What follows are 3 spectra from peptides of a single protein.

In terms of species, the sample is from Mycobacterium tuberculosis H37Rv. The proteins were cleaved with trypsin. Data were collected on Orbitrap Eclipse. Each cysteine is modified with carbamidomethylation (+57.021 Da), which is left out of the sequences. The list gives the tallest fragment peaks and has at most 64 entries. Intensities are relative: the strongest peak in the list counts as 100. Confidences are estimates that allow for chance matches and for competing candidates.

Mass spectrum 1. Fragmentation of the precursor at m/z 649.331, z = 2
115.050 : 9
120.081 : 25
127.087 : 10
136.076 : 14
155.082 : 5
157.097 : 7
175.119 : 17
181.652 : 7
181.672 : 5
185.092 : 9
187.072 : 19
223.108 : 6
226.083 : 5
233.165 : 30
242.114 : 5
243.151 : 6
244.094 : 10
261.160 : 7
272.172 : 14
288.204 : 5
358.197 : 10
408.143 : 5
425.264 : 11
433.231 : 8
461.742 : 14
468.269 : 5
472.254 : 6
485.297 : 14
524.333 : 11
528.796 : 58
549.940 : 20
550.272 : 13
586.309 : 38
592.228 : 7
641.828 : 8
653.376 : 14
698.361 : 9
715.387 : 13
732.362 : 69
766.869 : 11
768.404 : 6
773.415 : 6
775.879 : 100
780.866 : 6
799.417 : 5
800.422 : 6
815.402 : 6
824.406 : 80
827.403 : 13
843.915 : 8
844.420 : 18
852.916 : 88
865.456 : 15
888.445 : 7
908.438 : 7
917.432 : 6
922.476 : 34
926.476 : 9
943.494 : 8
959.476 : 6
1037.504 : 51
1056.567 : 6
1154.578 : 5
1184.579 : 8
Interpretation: IFDGPDEVHLR 99%
Marked peaks:
y1 175.12
y2 288.20
y3 425.26
y4 524.33
y5 653.38
y6 768.40
y7 865.46
y7++ 433.23
y8 922.48
y8++ 461.74
y9 1037.50
y10 1184.58
b2 261.16
b2-H2O 243.15
a2 233.17
F immonium 120.08
Probably co-isolated: GGEGPSYEDLVETEGRPR (3+, m/z 649.97): b2 115.05, b3 244.09, y2 272.17, y4 485.30, y6 715.39, y8 943.49

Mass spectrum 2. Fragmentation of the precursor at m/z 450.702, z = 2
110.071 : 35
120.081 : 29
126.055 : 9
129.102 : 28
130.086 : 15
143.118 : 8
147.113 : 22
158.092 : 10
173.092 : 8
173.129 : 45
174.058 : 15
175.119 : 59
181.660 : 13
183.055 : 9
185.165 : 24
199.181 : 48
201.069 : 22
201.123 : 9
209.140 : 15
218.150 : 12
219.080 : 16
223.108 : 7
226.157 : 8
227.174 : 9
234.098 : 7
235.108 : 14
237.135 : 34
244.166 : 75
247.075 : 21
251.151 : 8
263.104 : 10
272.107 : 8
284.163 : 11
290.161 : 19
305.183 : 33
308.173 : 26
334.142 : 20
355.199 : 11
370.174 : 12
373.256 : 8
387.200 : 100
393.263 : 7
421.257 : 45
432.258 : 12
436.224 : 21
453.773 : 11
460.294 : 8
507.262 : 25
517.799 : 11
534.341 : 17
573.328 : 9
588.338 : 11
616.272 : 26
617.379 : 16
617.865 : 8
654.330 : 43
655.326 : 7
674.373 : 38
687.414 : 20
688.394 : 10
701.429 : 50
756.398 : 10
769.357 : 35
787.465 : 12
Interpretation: MDFAMSAK 99%
Marked peaks:
y1 147.11
y2 218.15
y3 305.18
y4 436.22
y5 507.26
y6 654.33
y7 769.36
b2 247.08
y1-H2O 129.10
y1-NH3 130.09
y2-NH3 201.12
a2 219.08
int. DFA 334.14
F immonium 120.08

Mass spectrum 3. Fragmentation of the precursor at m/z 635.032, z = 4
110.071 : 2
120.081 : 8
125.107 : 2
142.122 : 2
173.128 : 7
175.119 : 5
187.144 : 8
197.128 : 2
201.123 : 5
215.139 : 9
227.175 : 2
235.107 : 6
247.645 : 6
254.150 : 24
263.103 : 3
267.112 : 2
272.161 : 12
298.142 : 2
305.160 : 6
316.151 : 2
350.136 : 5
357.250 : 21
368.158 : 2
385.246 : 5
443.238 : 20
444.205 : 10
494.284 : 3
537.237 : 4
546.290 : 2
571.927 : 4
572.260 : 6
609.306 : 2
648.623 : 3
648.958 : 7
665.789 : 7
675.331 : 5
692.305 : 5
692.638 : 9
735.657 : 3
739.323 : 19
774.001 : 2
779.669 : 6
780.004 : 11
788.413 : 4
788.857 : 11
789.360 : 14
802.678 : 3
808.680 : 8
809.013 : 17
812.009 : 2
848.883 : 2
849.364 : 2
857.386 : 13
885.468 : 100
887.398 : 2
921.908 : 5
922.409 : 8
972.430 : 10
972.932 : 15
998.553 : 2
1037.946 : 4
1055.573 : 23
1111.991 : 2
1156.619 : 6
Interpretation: LSDFMTEHVFGAEADYDDYRR 99%
Marked peaks:
y1 175.12
y3 494.28
y3++ 247.65
y4 609.31
y4++ 305.16
y6 887.40
y6++ 444.21
y8++ 537.24
y11++ 665.79
y12++ 739.32
y13++ 788.86
y14++ 857.39
y14+++ 571.93
y15++ 921.91
y16++ 972.43
y16+++ 648.62
y17++ 1037.95
y17+++ 692.31
y19+++ 779.67
y20+++ 808.68
b2 201.12
b3 316.15
b3-H2O 298.14
a2 173.13
int. SDF 350.14
int. TEH 368.16
H immonium 110.07
F immonium 120.08
y14+++ isotope 572.26
y17+++ isotope 692.64
y19+++ isotope 780.00
y13++ isotope 789.36
y20+++ isotope 809.01
y15++ isotope 922.41
y16++ isotope 972.93
Probably co-isolated: ITGLPLEEIER (2+, m/z 635.36): b2 215.14, b3 272.16, b4 385.25, y4 546.29, y5 675.33, y6 788.41, y7 885.47, y8 998.55, y9 1055.57, y10 1156.62

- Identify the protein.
  Probable acyl-CoA dehydrogenase FadE2 (fadE2, P96831).

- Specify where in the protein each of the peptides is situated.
  MDFAMSAK (1-8), LSDFMTEHVFGAEADYDDYRR (16-36), IFDGPDEVHLR (378-388).

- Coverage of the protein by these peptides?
  Residues covered: 40; residues in the protein: 407; coverage: 10%.